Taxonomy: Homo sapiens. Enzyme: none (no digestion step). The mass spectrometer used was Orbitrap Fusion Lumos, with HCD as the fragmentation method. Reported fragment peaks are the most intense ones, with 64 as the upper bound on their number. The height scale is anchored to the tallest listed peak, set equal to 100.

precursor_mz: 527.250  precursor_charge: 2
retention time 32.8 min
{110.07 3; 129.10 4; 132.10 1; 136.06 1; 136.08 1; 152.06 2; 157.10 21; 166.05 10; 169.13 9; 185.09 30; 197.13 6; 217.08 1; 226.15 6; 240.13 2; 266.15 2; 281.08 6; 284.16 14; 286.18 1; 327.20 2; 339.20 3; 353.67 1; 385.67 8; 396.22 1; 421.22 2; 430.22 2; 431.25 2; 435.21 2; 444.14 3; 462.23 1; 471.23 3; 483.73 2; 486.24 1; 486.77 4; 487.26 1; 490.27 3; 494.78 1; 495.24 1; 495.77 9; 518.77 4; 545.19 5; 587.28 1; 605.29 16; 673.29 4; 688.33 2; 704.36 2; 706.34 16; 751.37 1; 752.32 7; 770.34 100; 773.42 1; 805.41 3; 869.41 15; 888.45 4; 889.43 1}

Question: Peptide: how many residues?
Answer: Peptide length = 9 residues.

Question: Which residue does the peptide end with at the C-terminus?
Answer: Methionine, symbol M.

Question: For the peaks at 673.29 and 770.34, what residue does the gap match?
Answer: Gap of 97.05 observed, consistent with residue mass 97.05 for proline (P).

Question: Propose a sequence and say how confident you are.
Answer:
1. SPVPKTYDM[Oxidation], probability 99%

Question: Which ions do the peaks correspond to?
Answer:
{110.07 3 [unknown]; 129.10 4 [unknown]; 132.10 1 [unknown]; 136.06 1 [unknown]; 136.08 1 [imm. Y]; 152.06 2 [unknown]; 157.10 21 [a2]; 166.05 10 [y1]; 169.13 9 [int(PV-CO)]; 185.09 30 [b2]; 197.13 6 [int(PV)]; 217.08 1 [y2-CH4SO]; 226.15 6 [int(PK)]; 240.13 2 [unknown]; 266.15 2 [b3-H2O]; 281.08 6 [y2]; 284.16 14 [b3]; 286.18 1 [unknown]; 327.20 2 [int(PKT)]; 339.20 3 [unknown]; 353.67 1 [y6-CH4SO 2+]; 385.67 8 [y6 2+]; 396.22 1 [unknown]; 421.22 2 [unknown]; 430.22 2 [unknown]; 431.25 2 [unknown]; 435.21 2 [y7 2+]; 444.14 3 [y3]; 462.23 1 [unknown]; 471.23 3 [unknown]; 483.73 2 [y8 2+]; 486.24 1 [unknown]; 486.77 4 [unknown]; 487.26 1 [unknown]; 490.27 3 [int(PKTY)]; 494.78 1 [unknown]; 495.24 1 [unknown]; 495.77 9 [unknown]; 518.77 4 [unknown]; 545.19 5 [y4]; 587.28 1 [unknown]; 605.29 16 [int(PKTYD)]; 673.29 4 [y5]; 688.33 2 [unknown]; 704.36 2 [unknown]; 706.34 16 [y6-CH4SO]; 751.37 1 [unknown]; 752.32 7 [y6-H2O]; 770.34 100 [y6]; 773.42 1 [b7]; 805.41 3 [y7-CH4SO]; 869.41 15 [y7]; 888.45 4 [b8]; 889.43 1 [unknown]}

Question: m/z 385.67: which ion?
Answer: It is y6 2+ at m/z 385.67: the last 6 residues (PKTYDM), charge 2+.

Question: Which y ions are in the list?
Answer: y1, y2, y3, y4, y5, y6, y7 and y8.

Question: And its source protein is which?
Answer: Plakophilin-2 (PKP2, Q99959), residues 102 to 110.